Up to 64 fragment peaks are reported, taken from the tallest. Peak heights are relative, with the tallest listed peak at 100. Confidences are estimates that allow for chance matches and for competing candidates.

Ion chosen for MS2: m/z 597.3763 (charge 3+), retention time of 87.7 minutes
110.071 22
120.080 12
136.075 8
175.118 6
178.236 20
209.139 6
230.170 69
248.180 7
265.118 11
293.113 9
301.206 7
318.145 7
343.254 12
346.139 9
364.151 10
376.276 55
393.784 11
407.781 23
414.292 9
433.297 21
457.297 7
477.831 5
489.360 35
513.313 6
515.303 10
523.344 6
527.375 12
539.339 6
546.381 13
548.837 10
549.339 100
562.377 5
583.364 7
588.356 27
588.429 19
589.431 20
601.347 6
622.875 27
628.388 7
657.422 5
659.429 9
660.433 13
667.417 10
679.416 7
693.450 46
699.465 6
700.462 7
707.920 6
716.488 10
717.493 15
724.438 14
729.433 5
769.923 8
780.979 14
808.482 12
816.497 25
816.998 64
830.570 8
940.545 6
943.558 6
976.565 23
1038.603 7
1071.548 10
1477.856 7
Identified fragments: [(120.080, "imm F"), (230.170, "tag ion"), (343.254, "b1"), (376.276, "y1"), (407.781, "b3++"), (433.297, "y2"), (457.297, "b2"), (546.381, "y3"), (549.339, "b6++"), (622.875, "b7++"), (667.417, "y8++"), (679.416, "b8++"), (693.450, "y4"), (707.920, "b9++"), (724.438, "y9++"), (808.482, "y5"), (976.565, "y7")]
Match: [TMT6plex]-LNK[TMT6plex]PADFIGK[TMT6plex]
Confidence: confident
Formula: C75[13C]12H143N16[15N]3O20; Calculated monoisotopic mass: 1789.1070 Da; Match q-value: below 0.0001; Taxon: Felis catus; Neutral mass: 1789.107 Da; Order not shown by the fragments: P4-A5

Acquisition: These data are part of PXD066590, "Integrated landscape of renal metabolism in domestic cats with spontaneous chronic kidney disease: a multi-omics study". Organism(s): Felis catus. Sample conditions: material: kidney cortex. The protein sample was treated with trypsin for digestion. For these measurements the instrument was Orbitrap Fusion Lumos.